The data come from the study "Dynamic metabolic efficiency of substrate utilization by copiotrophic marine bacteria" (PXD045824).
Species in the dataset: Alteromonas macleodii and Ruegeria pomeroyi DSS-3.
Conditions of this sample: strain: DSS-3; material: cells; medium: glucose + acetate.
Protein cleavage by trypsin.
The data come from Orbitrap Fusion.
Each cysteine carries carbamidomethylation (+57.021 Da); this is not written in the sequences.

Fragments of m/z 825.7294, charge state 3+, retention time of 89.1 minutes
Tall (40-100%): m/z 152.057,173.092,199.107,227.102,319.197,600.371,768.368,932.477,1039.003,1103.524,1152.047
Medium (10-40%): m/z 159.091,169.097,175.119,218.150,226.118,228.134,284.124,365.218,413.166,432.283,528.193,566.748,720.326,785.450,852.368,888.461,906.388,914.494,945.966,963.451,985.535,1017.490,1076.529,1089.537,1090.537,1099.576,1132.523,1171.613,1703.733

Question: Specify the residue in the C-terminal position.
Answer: That is lysine (K).

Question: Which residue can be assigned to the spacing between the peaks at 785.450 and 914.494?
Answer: The peaks are 129.044 apart, matching glutamate (E) with residue mass 129.043.

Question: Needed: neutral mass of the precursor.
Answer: It comes to 2474.166 Da, via (m/z − 1.00728) × 3.

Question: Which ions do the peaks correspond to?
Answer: 218.150: y2 +AK; 319.197: y3 +T; 432.283: y4 +L; 600.371: y6 +PA; 785.450: y8 +GQ; 914.494: y9 +E; 985.535: y10 +A; 1171.613: y11 +W; 888.461: y16++; 945.966: y17++ +D; 1039.003: y19++ +GE; 1103.524: y20++ +E; 1152.047: y21++ +P; 768.368: y21+++; 173.092: b2 +AT; 169.097: int PA; 199.107: int TP; 226.118: int QP; 227.102: int PE; 284.124: int PEG; 413.166: int PEGE; 528.193: int PEGED; 159.091: imm W

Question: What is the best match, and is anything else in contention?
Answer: ATPEGEDGYRIDWAEGQPALTAK 99%